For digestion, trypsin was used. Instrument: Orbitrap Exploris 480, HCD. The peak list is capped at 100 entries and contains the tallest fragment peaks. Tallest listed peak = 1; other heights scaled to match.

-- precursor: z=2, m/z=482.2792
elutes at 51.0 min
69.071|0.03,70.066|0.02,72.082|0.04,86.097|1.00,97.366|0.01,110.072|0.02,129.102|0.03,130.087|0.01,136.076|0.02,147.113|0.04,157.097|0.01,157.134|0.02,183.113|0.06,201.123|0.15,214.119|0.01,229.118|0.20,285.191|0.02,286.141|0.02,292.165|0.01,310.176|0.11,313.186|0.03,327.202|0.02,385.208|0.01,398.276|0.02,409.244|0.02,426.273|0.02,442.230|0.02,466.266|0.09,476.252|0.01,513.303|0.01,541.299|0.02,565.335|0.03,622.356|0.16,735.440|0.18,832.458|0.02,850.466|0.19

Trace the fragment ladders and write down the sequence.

For precursor m/z 482.2792 and charge 2+: neutral mass 962.544 Da.

Take water plus a proton (19.018) as the start and read the y series from the C-terminus:
y1 147.113: +128.095 = K
y2 310.176: +163.063 = Y
y3 409.244: +99.068 = V
y4 466.266: +57.022 = G
y5 565.335: +99.069 = V
y6 622.356: +57.021 = G
y7 735.440: +113.084 = L/I
y8 850.466: +115.026 = D
Going from the last y ion to the whole peptide (MH+): 113.09 = L/I

IDLGVGVYK is the matched peptide, and its calculated mass is 962.544 Da. Telling L from I takes more than these masses.

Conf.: almost certain, 99%
Labelled peaks: y1 +K (147.113); y2 +Y (310.176); y3 +V (409.244); y4 +G (466.266); y5 +V (565.335); y6 +G (622.356); y7 +L (735.440); y8 +D (850.466); b2 +ID (229.118); y1-18 (129.102); y1-17 (130.087); y2-18 (292.165); y8-18 (832.458); a2 (201.123); GV internal (157.097); GVG internal (214.119); DLG internal (286.141); GVGV internal (313.186); LGVG internal (327.202); DLGV internal (385.208); V immonium (72.082); L/I immonium (86.097); Y immonium (136.076)